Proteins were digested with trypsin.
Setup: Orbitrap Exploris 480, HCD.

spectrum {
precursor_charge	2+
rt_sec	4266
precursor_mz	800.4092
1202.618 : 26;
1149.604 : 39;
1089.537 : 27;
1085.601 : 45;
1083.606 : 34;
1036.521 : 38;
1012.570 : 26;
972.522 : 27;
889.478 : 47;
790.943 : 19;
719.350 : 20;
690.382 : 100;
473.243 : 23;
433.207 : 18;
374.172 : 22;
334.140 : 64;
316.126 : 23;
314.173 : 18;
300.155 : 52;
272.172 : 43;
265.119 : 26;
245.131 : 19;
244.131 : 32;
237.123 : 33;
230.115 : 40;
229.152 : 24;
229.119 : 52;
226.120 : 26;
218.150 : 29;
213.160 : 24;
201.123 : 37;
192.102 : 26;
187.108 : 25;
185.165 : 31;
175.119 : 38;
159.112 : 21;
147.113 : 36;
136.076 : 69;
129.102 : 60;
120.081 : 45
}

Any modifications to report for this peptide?
Modified: yes (oxidation on M6).

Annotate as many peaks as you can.
120.081 F immonium, 129.102 y1-H2O, 136.076 Y immonium, 147.113 y1, 159.112 internal SV-CO, 185.165 internal VL-CO, 187.108 internal SV, 201.123 y2-NH3, 213.160 internal VL, 218.150 y2, 226.120 internal QP, 229.119 internal EV, 237.123 a2, 245.131 internal PF, 265.119 b2, 300.155 internal EVA, 334.140 b3-H2O, 374.172 internal PFE, 433.207 b4-H2O, 473.243 internal PFEV, 690.382 y6, 889.478 y8, 972.522 y9-CH4SO, 1036.521 y9, 1085.601 y10-CH4SO, 1149.604 y10

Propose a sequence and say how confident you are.
YTSVLM(ox)AQPFEVAK - 99%

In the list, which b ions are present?
b2.

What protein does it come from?
Mitochondrial fusion protein (SEUCBS140593_001929, A0ABP0B2F0, Sporothrix eucalyptigena), residues 88 to 101 (not unique: other genes encoding it, 2).

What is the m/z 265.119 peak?
Assignment for m/z 265.119: b2, i.e. the first 2 residues (YT), charge 1+.

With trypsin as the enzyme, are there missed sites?
Missed cleavages: none.